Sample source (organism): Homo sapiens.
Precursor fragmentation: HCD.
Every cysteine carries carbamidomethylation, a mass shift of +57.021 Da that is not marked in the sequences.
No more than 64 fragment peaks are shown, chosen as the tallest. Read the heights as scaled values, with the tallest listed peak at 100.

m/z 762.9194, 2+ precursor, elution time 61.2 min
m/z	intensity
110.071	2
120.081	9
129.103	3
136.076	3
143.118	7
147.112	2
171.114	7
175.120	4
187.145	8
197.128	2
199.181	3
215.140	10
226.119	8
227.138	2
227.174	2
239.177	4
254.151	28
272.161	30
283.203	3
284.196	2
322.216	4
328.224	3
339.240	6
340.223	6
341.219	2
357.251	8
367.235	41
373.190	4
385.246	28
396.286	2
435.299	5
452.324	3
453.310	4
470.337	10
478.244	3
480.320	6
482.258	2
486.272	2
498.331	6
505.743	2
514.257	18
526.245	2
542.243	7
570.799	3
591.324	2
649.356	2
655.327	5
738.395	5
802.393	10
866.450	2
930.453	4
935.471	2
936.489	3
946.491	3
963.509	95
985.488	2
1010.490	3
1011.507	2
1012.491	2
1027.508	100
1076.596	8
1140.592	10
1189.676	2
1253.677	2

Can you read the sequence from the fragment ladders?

Charge 2+ and m/z 762.9194 put the neutral mass of the precursor at 1523.824 Da.

y ions in order from the C-terminus, measured from water plus a proton (19.018):
y1 175.120: +156.102 = R
y(n) 542.243: +367.123 = an unread stretch
y(n) 655.327: +113.084 = L/I
y(n) 802.393: +147.066 = F
y(n) 930.453: +128.060 = Q
y(n) 1027.508: +97.055 = P
y(n) 1140.592: +113.084 = L/I
y(n) 1253.677: +113.085 = L/I
Intact peptide (MH+) less the final y ion: 271.15 = an unread stretch

b series, N-terminal end first, starting from the mass of a proton (1.007):
b2 171.114: +170.107 = a gap that could be A + V, or G + L/I
b3 272.161: +101.047 = T
b4 385.246: +113.085 = L/I
b5 498.331: +113.085 = L/I

Sequence with mass gaps: <gap 170.107>TLLPQFL<gap 367.123>R. Any L could be I.

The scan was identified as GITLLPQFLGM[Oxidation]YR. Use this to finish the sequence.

GI weighs 170.106, for the gap of 170.107.
GM[Oxidation]Y weighs 367.120, for the gap of 367.123.
Calculated mass 1523.817 Da; observed 1523.824 Da.

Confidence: 99%
Peak labels: 120.081 imm(F); 136.076 imm(Y); 143.118 a2; 171.114 b2; 175.120 y1; 187.145 internal IT-CO; 197.128 internal IT-H2O; 199.181 internal LL-CO; 215.140 internal IT; 226.119 internal PQ; 227.174 internal LL; 254.151 b3-H2O; 272.161 b3; 328.224 internal ITL; 357.251 a4; 367.235 b4-H2O; 373.190 internal PQF; 385.246 b4; 470.337 a5; 478.244 y4-CH4SO; 480.320 b5-H2O; 482.258 y8-CH4SO++; 486.272 internal LPQF; 498.331 b5; 505.743 y8-NH3++; 514.257 y8++; 542.243 y4; 570.799 y9++; 591.324 y5-CH4SO; 655.327 y5; 738.395 y6-CH4SO; 802.393 y6; 866.450 y7-CH4SO; 930.453 y7; 963.509 y8-CH4SO; 1010.490 y8-NH3; 1027.508 y8; 1076.596 y9-CH4SO; 1140.592 y9; 1189.676 y10-CH4SO; 1253.677 y10